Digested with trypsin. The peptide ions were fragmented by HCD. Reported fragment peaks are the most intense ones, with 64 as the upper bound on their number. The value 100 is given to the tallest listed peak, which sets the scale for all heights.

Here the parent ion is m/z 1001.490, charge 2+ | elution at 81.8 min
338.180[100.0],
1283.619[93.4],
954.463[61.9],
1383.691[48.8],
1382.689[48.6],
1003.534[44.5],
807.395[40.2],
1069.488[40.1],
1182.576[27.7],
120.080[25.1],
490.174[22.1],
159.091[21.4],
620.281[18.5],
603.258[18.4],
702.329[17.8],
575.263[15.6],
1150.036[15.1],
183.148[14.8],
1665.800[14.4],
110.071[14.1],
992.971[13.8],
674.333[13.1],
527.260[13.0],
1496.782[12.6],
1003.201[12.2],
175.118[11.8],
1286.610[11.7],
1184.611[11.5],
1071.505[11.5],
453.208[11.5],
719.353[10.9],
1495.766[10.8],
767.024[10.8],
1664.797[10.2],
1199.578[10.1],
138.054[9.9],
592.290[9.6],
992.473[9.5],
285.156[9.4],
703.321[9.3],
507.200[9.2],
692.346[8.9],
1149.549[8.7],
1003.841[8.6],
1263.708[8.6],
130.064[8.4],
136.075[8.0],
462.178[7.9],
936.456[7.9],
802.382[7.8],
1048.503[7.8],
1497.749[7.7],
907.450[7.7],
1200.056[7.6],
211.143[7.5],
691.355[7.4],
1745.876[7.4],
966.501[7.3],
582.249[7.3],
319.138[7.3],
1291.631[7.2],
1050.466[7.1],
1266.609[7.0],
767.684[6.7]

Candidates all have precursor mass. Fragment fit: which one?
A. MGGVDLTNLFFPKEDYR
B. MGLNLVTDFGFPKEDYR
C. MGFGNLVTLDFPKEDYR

Option: C; peptide: MGFGNLVTLDFPKEDYR. The b and y ion matches total 9 for A, 9 for B and 17 for C.

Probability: 99%
Marked peaks:
120.080 → immonium F
136.075 → immonium Y
175.118 → y1
285.156 → GNL internal
319.138 → FGN internal
338.180 → y2
453.208 → y3
490.174 → b5-NH3
507.200 → b5
582.249 → y4
592.290 → a6
603.258 → b6-NH3
620.281 → b6
691.355 → a7
702.329 → b7-NH3
719.353 → b7
802.382 → b8-H2O
807.395 → y6
907.450 → y15(2+)
936.456 → y7-H2O
954.463 → y7
992.473 → precursor-H2O(2+)
992.971 → precursor-NH3(2+)
1048.503 → b10
1069.488 → y8
1182.576 → y9
1266.609 → y10-NH3
1283.619 → y10
1382.689 → y11
1383.691 → y11+i
1495.766 → y12
1496.782 → y12+i
1664.797 → b15
1665.800 → b15+i